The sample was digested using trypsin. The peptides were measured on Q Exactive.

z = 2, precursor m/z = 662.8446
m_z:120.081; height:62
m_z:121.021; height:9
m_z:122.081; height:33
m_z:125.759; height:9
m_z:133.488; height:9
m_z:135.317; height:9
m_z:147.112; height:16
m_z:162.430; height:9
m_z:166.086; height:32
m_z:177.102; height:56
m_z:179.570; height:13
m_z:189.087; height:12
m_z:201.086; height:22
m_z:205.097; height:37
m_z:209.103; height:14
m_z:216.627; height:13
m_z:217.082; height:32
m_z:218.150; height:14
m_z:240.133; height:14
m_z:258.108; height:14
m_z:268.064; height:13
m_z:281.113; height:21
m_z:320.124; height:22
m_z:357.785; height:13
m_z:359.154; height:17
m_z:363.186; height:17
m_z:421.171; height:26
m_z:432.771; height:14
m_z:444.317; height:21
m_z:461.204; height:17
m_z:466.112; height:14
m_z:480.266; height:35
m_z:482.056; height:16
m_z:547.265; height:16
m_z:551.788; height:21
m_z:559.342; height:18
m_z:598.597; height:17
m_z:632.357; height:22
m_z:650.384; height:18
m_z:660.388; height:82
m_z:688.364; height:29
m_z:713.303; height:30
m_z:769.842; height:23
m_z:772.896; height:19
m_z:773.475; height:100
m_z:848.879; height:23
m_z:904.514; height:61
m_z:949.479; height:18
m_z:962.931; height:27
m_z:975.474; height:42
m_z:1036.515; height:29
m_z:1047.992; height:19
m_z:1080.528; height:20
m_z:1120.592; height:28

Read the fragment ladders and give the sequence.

The precursor is at m/z 662.8446, its charge is 2+, and its neutral mass is 1323.675 Da.

Beginning at water plus a proton (19.018), read the y ions from the C-terminus:
y1 147.112: +128.094 = K
y2 218.150: +71.038 = A
y4 444.317: +226.167 = tentatively L/I + L/I
y5 559.342: +115.025 = D
y6 660.388: +101.046 = T
y7 773.475: +113.087 = L/I
y8 904.514: +131.039 = M
y10 1120.592: +216.078 = tentatively C + L/I, or D + T, or E + S, order unknown
From: last y ion; to: whole peptide (MH+); difference: 204.09 = tentatively F + G, order unknown

In the b series, reading runs from the N-terminus and begins at a proton (1.007):
b2 205.097: +204.090 = tentatively F + G, order unknown
b3 320.124: +115.027 = D
b4 421.171: +101.047 = T

The steps fix {204.090}DTMLTD{226.167}AK, where a mass stands for residues that they leave open. I and L are not distinguished.

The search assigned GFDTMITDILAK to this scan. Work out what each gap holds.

204.090: GF, 204.090 by calculation
226.167: IL, 226.168 by calculation
Its calculated mass is 1323.674 Da, and the precursor gives 1323.675.

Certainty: 99%
Peaks accounted for:
mz,ion
147.112,y(1)
218.150,y(2)
444.317,y(4)
559.342,y(5)
660.388,y(6)
773.475,y(7)
904.514,y(8)
1120.592,y(10)
205.097,b(2)
320.124,b(3)
421.171,b(4)
551.788,y(10)-H2O²⁺
177.102,a(2)
189.087,internal DT-CO
217.082,internal DT
461.204,internal DTMI
120.081,imm(F)